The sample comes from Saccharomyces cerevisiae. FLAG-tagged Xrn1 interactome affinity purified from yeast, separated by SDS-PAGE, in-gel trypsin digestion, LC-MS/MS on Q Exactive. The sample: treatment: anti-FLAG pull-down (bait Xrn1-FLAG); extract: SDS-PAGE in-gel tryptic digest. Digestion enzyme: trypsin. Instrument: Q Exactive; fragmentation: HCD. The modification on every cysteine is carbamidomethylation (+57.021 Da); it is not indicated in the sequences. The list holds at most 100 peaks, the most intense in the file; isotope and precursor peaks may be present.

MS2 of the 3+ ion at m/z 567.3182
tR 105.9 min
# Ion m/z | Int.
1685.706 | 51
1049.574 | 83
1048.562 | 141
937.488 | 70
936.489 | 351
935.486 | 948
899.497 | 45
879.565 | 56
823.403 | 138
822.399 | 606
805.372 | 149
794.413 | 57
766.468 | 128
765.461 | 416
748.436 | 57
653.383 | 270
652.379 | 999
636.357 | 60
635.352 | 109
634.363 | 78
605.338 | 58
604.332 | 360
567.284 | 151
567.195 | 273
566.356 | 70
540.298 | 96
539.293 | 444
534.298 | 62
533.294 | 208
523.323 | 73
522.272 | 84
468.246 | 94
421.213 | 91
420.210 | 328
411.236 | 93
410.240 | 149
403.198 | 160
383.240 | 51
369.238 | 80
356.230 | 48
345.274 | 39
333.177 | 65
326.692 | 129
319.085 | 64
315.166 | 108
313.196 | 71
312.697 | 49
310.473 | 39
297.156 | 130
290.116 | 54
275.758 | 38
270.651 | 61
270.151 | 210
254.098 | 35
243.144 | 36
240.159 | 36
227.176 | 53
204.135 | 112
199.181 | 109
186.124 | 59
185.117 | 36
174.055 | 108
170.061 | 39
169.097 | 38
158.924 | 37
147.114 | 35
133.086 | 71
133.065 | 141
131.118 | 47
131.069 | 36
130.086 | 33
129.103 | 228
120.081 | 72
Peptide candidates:
1. GGKPAQLIIW[Dioxidation]ALSEGK 0.90
PTMs: dioxidation on W10 | Chemical formula: C77H126N20O23 | Precursor mass error: +1.4 ppm | Explained intensity: 82% | Backbone bonds with an ion: 12 of 15 | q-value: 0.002 | Source protein: Eukaryotic translation initiation factor 2A (YGR054W, P53235) | Protein positions: 205-220 | Organism: Saccharomyces cerevisiae | Measured neutral mass: 1698.933 Da
What each peak is:
- y1-H2O, 129.103
- y1-NH3, 130.086
- y1, 147.114
- internal PA, 169.097
- y2-H2O, 186.124
- internal LI-CO, 199.181
- y2, 204.135
- internal LI, 227.176
- b3, 243.144
- b6(2+), 270.151
- b6(2+)+i, 270.651
- internal W[Dioxidation]A, 290.116
- internal PAQ, 297.156
- y3-H2O, 315.166
- b7(2+), 326.692
- y3, 333.177
- b8(2+), 383.240
- internal IW[Dioxidation]A, 403.198
- internal PAQL, 410.240
- b5, 411.236
- y4, 420.210
- y4+i, 421.213
- y8(2+), 468.246
- b6-NH3, 522.272
- internal PAQLI, 523.323
- y5, 533.294
- y5+i, 534.298
- b6, 539.293
- b6+i, 540.298
- y6, 604.332
- y6+i, 605.338
- b7-H2O, 634.363
- b7-NH3, 635.352
- b7-NH3+i, 636.357
- b7, 652.379
- b7+i, 653.383
- b8-NH3, 748.436
- b8, 765.461
- b8+i, 766.468
- y7-NH3, 805.372
- y7, 822.399
- y7+i, 823.403
- y8, 935.486
- y8+i, 936.489
- y8+2i, 937.488
- y9, 1048.562
- y9+i, 1049.574